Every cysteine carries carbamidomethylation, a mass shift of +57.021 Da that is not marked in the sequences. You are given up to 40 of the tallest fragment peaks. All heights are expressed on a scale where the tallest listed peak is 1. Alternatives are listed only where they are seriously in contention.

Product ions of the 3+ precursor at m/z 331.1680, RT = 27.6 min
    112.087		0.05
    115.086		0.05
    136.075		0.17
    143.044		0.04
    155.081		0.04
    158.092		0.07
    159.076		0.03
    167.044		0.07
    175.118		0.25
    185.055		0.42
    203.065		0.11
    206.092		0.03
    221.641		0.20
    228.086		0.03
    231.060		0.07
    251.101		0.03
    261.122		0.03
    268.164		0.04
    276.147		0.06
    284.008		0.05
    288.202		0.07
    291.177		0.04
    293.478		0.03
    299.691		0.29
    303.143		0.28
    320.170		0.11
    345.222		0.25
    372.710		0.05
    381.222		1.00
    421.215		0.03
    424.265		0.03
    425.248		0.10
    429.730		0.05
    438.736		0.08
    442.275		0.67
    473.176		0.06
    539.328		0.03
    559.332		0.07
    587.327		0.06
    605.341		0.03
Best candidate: DDYRPGLR
P(correct): 0.99
Competing matches: none
Modifications: none; Molecular formula: C42H66N14O14; Precursor mass error: -6.2 ppm; Explained intensity: 72%; Cleavages seen: 7 of 7; Residues whose order the peaks leave open: none
Fragment annotation:
    112.087		0.05 "R-NH3 immonium"
    115.086		0.05 "?"
    136.075		0.17 "Y immonium"
    143.044		0.04 "?"
    155.081		0.04 "internal PG"
    158.092		0.07 "y(1)-NH3"
    159.076		0.03 "?"
    167.044		0.07 "?"
    175.118		0.25 "y(1)"
    185.055		0.42 "?"
    203.065		0.11 "a(2)"
    206.092		0.03 "?"
    221.641		0.20 "y(4)++"
    228.086		0.03 "?"
    231.060		0.07 "b(2)"
    251.101		0.03 "?"
    261.122		0.03 "?"
    268.164		0.04 "internal PGL"
    276.147		0.06 "?"
    284.008		0.05 "?"
    288.202		0.07 "y(2)"
    291.177		0.04 "y(5)-NH3++"
    293.478		0.03 "?"
    299.691		0.29 "y(5)++"
    303.143		0.28 "?"
    320.170		0.11 "internal YR"
    345.222		0.25 "y(3)"
    372.710		0.05 "y(6)-NH3++"
    381.222		1.00 "y(6)++"
    421.215		0.03 "?"
    424.265		0.03 "y(4)-H2O"
    425.248		0.10 "y(4)-NH3"
    429.730		0.05 "y(7)-H2O++"
    438.736		0.08 "y(7)++"
    442.275		0.67 "y(4)"
    473.176		0.06 "?"
    539.328		0.03 "?"
    559.332		0.07 "?"
    587.327		0.06 "?"
    605.341		0.03 "?"

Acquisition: Organism(s): Homo sapiens. Fragmentation: HCD.